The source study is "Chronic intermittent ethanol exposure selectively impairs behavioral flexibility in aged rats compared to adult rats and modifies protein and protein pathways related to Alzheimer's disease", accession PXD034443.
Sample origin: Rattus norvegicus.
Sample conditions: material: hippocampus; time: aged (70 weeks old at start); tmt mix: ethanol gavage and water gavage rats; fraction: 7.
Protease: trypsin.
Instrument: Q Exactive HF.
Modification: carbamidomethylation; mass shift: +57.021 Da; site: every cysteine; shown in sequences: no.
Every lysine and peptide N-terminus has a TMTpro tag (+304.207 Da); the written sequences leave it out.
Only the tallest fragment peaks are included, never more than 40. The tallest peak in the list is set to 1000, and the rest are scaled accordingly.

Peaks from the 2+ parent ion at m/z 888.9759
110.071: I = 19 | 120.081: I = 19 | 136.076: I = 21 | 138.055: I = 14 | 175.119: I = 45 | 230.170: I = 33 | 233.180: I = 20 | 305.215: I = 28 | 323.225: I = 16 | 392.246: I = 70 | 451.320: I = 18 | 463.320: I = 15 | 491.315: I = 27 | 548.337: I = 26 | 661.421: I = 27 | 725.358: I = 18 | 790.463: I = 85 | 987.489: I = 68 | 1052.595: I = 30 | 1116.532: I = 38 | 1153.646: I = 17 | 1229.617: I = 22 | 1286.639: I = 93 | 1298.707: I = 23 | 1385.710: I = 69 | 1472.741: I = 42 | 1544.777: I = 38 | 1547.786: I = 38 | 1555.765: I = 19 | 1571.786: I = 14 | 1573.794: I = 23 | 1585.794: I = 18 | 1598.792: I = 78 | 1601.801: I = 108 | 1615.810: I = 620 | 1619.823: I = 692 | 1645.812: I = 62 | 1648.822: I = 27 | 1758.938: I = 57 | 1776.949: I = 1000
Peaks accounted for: 175.119 [y1], 725.358 [y6], 987.489 [y8], 1116.532 [y9], 1229.617 [y10], 1286.639 [y11], 1385.710 [y12], 392.246 [b1], 491.315 [b2], 548.337 [b3], 661.421 [b4], 790.463 [b5], 1052.595 [b7], 1153.646 [b8], 1585.794 [b12-NH3], 463.320 [a2], 1776.949 [prec], 120.081 [immonium F], 136.076 [immonium Y], 305.215 [tag ion]
Peptide matches:
* SVGLEVYTQSFSR [99%]
PTMs: only the fixed ones
Chemical formula: C73[13C]7H126N18[15N]2O25
Calculated mass: 1775.9379 Da
Intensity explained: 47%
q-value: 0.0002
From protein: Glycosylphosphatidylinositol anchor attachment 1 (Gpaa1, F7EVW7)
Protein positions: 98-110
Organism: Rattus norvegicus
Residues the ladder does not order: V6-Y7, Q9-S12